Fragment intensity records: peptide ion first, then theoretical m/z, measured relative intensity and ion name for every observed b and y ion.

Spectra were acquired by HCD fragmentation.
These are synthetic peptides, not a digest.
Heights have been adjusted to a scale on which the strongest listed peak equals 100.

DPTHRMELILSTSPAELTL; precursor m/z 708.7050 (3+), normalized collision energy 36
132.102 30 y1
213.087 4 b2
233.150 100 y2
314.135 4 b3
346.234 5 y3
434.193 29 b7++
451.194 3 b4
490.735 88 b8++
546.313 9 y5
547.277 90 b9++
603.819 72 b10++
607.295 4 b5
647.335 34 b11++
697.858 10 b12++
741.375 26 b13++
789.901 6 b14++
825.419 24 b15++
867.378 13 b7
889.941 38 b16++
946.483 4 b17++
980.462 30 b8
1093.546 35 b9
1206.630 22 b10
1293.662 6 b11
1394.710 5 b12
1481.742 7 b13

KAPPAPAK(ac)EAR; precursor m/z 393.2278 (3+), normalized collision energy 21
175.119 2 y1
197.626 8 b4++
200.139 1 b2
233.145 2 b5++
246.156 6 y2
273.156 4 y4++
281.671 7 b6++
297.192 8 b3
357.201 100 y6++
375.199 13 y3
392.719 1 y7++
394.245 6 b4
402.242 2 b8++
441.246 1 y8++
465.282 47 b5
489.772 8 y9++
545.304 22 y4
616.341 22 y5
633.372 2 b7
713.394 33 y6

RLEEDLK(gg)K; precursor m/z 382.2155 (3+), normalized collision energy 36
147.113 20 y1
270.192 47 b2
389.251 14 y2
399.235 57 b3
502.335 2 y3
528.278 27 b4
617.362 2 y4
643.305 100 b5
756.389 15 b6